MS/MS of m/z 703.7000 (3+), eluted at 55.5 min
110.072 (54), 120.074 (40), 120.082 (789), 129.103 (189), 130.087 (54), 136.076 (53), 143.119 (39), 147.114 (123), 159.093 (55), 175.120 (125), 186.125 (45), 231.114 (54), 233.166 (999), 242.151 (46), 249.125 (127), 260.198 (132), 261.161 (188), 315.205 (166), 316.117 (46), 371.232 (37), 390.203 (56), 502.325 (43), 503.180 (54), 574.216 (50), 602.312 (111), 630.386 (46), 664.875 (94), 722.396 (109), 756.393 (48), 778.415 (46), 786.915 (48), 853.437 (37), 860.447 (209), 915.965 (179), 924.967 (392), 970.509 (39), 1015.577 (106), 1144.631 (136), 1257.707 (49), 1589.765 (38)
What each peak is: Imm-F (120.08), a2 (233.17), y2-H2O (242.15), b2 (261.16), internal EDA (316.12), y6-NH3++ (371.23), b3 (390.20), y5 (630.39), y11++ (664.88), y12++ (722.40), y13++ (786.92), y14++ (860.45), y15-H2O++ (915.97), y15++ (924.97), y8 (1015.58), y9 (1144.63), y10 (1257.71)
Match: FIEFEDALEQEKKELQI 0.99
Precursor error: +4.9 ppm
Intensity explained: 67%
Source protein: C-Jun-amino-terminal kinase-interacting protein 3 (MAPK8IP3, Q9UPT6)
Residues: 108-124
Species: Homo sapiens
Residues whose order the peaks leave open: F1-I2, Q10-K12, K13-I17

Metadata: The analysed material came from Homo sapiens. The peptide ions were fragmented by HCD.